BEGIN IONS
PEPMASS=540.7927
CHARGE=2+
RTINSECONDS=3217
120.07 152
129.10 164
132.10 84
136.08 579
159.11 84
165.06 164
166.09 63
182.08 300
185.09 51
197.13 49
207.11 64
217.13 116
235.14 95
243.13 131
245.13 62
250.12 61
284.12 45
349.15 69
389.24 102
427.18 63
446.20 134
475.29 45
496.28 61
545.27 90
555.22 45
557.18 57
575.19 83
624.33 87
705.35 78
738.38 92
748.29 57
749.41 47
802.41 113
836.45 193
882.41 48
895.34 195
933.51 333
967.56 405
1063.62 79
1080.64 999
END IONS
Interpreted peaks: 132.10 = y1, 389.24 = y3, 749.41 = y6, 836.45 = y7, 933.51 = y8, 245.13 = b2, 446.20 = b4, 243.13 = y2-H2O, 802.41 = b7-H2O, 217.13 = a2, 349.15 = internal SNF, 545.27 = internal PSNFV
Candidate peptides:
  FPSNFVKEL (confident, 99%)
Modifications: none
Calculated mass: 1079.5651 Da
Explained intensity: 26%
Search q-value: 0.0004
Protein: CD2-associated protein (CD2AP, Q9Y5K6)
Protein's organism: Homo sapiens
Observed mass: 1079.571 Da

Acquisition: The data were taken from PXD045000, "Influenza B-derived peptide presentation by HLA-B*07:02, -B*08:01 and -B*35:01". The biological source of the sample is Homo sapiens. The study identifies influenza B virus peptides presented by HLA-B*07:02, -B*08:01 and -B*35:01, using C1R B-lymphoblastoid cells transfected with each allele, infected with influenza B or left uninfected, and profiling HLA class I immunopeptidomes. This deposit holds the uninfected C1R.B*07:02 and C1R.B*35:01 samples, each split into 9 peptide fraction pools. The workflow contained no protease digestion step. The data come from Q Exactive.